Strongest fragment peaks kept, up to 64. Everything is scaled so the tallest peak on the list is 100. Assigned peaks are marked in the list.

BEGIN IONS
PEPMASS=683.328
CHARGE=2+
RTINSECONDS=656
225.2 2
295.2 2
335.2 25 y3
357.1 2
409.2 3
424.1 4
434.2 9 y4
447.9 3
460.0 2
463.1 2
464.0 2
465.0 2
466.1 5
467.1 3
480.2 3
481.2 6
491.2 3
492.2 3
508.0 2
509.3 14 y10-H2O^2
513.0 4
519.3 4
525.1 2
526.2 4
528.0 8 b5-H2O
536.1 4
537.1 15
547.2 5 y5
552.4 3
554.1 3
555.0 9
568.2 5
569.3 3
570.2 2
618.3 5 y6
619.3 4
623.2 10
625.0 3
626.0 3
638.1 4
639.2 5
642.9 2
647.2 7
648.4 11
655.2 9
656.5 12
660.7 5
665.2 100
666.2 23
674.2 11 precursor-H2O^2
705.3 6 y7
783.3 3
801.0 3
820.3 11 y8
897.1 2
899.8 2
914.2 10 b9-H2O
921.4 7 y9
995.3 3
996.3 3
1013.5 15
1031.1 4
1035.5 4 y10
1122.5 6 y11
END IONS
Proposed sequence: ENSNTDSALVSTK (0.99)
Chemical formula: C54H92N16O25
Stretches of unproven order: E1-N2, S11-K13

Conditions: Proteolytic enzyme: trypsin. Acquisition: CID on Orbitrap Fusion Lumos. Fragment masses are of low resolution, good to about 0.5 m/z.